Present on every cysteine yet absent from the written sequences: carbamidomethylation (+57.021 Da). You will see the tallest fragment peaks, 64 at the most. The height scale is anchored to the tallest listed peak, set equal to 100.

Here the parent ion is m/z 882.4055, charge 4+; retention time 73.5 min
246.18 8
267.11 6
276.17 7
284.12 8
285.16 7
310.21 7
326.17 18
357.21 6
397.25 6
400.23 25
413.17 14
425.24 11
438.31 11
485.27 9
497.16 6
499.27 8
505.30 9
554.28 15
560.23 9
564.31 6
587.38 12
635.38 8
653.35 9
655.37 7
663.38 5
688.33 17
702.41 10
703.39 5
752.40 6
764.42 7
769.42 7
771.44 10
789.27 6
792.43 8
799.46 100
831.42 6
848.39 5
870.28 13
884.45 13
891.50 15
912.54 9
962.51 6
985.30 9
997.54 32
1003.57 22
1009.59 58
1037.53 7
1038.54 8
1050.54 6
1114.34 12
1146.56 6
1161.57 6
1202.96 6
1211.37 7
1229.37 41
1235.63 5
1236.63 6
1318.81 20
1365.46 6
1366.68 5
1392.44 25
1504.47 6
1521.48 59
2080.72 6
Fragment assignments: 246.18 y2 +VK; 587.38 y5 +LVE; 702.41 y6 +D; 799.46 y7 +P; 400.23 y7^2; 912.54 y8 +L; 1009.59 y9 +P; 505.30 y9^2; 1318.81 y12 +PVI; 1003.57 y18^2; 870.28 b7; 985.30 b8 +D; 1114.34 b9 +E; 1229.37 b10 +D; 1392.44 b11 +Y; 1521.48 b12 +E; 2080.72 b17; 1202.96 b20^2 +KPV; 357.21 y3-H2O; 1211.37 b10-H2O; 267.11 int EH; 276.17 int FK; 284.12 int PEG; 310.21 int PVI; 326.17 int LPD; 413.17 int EPEG; 425.24 int PDLV; 438.31 int KPVI; 497.16 int HDED; 554.28 int PDLVE; 560.23 int PEGEF; 635.38 int PLPDLV; 653.35 int PDLVEV; 688.33 int PEGEFK
Proposed sequence: DDEDEEHDEDYEPEGEFKPVIPLPDLVEVK - near certain
Modified residues: none
Formula: C155H228N34O60
Calculated mass: 3525.5835 Da
Precursor error: +2.7 ppm
Intensity explained: 72%
Precursor neutral mass: 3525.593 Da
Residues whose order the peaks leave open: D1-H7, P13-F17, P19-V20, L26-E28, V29-K30

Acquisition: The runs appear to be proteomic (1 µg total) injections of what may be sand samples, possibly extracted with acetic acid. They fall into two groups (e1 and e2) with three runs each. Cleavage enzyme: trypsin. Fragmentation mode: HCD.